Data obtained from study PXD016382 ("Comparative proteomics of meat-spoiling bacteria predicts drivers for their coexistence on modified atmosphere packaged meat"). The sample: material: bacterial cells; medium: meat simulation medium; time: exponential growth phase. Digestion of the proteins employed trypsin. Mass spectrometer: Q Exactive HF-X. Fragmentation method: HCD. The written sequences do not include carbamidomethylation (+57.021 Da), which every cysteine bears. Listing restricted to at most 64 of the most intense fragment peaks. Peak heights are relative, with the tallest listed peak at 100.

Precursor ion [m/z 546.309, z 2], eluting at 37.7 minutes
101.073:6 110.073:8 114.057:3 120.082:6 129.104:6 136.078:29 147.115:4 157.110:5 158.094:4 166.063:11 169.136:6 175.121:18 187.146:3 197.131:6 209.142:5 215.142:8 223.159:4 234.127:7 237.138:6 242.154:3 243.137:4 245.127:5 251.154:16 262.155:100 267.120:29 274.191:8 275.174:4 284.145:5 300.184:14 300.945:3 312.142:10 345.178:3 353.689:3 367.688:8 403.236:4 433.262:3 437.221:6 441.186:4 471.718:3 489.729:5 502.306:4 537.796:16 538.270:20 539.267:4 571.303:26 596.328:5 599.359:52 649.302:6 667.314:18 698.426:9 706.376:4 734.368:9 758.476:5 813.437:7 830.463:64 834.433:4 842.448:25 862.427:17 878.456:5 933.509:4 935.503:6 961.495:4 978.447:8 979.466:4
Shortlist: {"RGVAIAFDSR": "90%"}
Share of listed intensity explained: 33%; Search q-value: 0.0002; Source protein: Phosphoglucomutase (RAK27_08770, A0AAW9K4Y3); Organism: Carnobacterium maltaromaticum; Precursor neutral mass: 1090.603 Da; Order not fixed by the main ion series: G2-D8
Ion assignments:
m/z 120.082: imm. F
m/z 157.110: y1-H2O
m/z 158.094: y1-NH3
m/z 175.121: y1
m/z 245.127: y2-NH3
m/z 262.155: y2
m/z 403.236: internal AIAF
m/z 537.796: p-NH3++
m/z 813.437: b8-NH3
m/z 830.463: b8
m/z 935.503: y9